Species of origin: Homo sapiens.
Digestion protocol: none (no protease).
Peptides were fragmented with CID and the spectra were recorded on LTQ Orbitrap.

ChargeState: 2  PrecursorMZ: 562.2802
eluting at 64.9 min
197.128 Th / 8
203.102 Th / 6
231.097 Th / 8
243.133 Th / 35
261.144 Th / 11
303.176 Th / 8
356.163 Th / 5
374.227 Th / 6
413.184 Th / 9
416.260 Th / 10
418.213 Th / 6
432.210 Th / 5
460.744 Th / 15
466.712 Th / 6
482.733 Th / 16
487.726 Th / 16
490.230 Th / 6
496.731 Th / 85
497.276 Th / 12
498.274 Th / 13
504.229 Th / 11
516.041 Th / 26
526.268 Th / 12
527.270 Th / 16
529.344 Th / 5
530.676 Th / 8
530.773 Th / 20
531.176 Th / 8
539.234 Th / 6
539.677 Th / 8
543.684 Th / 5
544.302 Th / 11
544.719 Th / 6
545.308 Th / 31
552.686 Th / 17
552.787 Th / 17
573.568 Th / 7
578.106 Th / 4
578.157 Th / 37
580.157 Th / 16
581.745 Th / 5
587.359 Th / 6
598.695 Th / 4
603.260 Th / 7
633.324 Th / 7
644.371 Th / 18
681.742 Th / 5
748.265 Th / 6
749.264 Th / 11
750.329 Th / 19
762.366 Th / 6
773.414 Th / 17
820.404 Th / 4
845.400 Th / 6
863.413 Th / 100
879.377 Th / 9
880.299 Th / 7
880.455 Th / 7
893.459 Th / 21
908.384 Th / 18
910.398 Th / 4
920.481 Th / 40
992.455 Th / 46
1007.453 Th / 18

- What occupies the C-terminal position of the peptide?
  Leucine or isoleucine [L/I].

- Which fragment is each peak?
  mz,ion
261.144,y(2) +EL
374.227,y(3) +I
893.459,y(7)
231.097,b(2) +TE
603.260,b(5) +KED
750.329,b(6) +F
863.413,b(7) +I
432.210,b(7)^2
992.455,b(8) +E
496.731,b(8)^2
243.133,y(2)-H2O
845.400,b(7)-H2O
487.726,b(8)-H2O^2
203.102,a(2)

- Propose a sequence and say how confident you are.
  * TEKEDFIEL, 0.99
Looks chimeric with: TTFEDLIQR, 2+, precursor 561.79. Ions: y(2) 303.176, y(3) 416.260, y(4) 529.344, y(5) 644.371, y(6) 773.414, b(7) 820.404, y(7) 920.481